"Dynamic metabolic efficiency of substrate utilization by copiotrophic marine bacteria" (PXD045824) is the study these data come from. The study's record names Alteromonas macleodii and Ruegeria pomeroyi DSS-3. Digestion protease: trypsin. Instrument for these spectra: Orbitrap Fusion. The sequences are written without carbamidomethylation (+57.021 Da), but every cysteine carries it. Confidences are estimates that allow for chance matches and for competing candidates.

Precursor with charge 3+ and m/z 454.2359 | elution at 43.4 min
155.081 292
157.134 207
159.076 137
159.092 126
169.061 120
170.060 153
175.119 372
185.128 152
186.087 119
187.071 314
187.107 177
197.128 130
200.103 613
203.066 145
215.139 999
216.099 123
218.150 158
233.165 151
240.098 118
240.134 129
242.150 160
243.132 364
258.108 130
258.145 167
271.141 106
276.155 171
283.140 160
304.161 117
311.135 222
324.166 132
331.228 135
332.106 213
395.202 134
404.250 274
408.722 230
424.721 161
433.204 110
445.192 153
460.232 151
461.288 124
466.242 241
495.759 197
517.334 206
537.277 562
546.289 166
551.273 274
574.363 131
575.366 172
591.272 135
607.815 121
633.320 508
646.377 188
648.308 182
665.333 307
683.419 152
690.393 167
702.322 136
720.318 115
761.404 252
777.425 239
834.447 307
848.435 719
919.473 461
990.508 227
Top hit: LEGAAASDELKEK, probability 0.99
Matched intensity: 42% | Bonds covered: 9 of 12 | From protein: LysM/phospholipid-binding domain protein (SPO3004, Q5LP46) | Taxon: Ruegeria pomeroyi
Annotation:
  276.155 y2
  404.250 y3
  517.334 y4
  646.377 y5
  761.404 y6
  848.435 y7
  424.721 y7++
  919.473 y8
  990.508 y9
  495.759 y9++
  243.132 b2
  258.145 y2-H2O
  551.273 y11-NH3++
  215.139 a2
  200.103 int(GAA)
  240.098 int(EGA-H2O)
  258.108 int(EGA)
  271.141 int(GAAA)
  332.106 int(SDE)
  445.192 int(SDEL)